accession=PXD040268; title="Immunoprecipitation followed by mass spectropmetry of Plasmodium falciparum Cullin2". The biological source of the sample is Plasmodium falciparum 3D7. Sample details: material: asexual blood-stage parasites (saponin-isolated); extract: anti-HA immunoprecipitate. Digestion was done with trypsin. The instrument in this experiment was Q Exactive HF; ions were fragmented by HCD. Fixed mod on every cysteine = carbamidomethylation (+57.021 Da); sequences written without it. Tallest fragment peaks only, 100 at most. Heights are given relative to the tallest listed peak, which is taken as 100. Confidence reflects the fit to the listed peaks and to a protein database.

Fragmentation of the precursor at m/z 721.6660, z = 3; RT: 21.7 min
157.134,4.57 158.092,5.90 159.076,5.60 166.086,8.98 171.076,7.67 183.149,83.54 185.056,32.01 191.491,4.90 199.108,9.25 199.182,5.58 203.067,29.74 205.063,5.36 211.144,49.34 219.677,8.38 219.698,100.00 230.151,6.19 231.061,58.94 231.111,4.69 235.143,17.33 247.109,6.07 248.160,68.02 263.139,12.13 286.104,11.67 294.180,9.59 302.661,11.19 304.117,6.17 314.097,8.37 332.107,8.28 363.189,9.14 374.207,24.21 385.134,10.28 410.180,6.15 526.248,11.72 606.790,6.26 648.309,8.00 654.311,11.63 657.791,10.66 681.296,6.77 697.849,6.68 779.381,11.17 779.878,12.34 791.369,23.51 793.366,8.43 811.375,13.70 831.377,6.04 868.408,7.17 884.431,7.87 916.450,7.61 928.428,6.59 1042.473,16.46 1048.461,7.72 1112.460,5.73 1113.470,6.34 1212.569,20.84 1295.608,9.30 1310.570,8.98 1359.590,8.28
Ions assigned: y2 at 248.16, y3 at 363.19, y4 at 526.25, y5 at 654.31, y6 at 791.37, y7 at 928.43, y8 at 1042.47, y10 at 1212.57, y10 2+ at 606.79, y11 at 1359.59, y13 2+ at 811.38, y15 2+ at 916.45, b2 at 231.06, b3 at 332.11, y2-H2O at 230.15, y11-CH4SO at 1295.61, b3-H2O at 314.10, a2 at 203.07, a3 at 304.12, internal PIY at 374.21
Call: DDTPIYVM(ox)GINHHQYDTK
Conf.: secure
Modifications: oxidation on M8 | Formula: C94H139N25O32S | Calculated mass: 2161.9739 Da | Share of listed intensity explained: 40% | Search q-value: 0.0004 | Protein match: Glyceraldehyde-3-phosphate dehydrogenase (PF3D7_1462800, Q8IKK7) | Protein positions: 127-144 | Stretches of unproven order: P4-I5, Y6-V7, G9-I10, T17-K18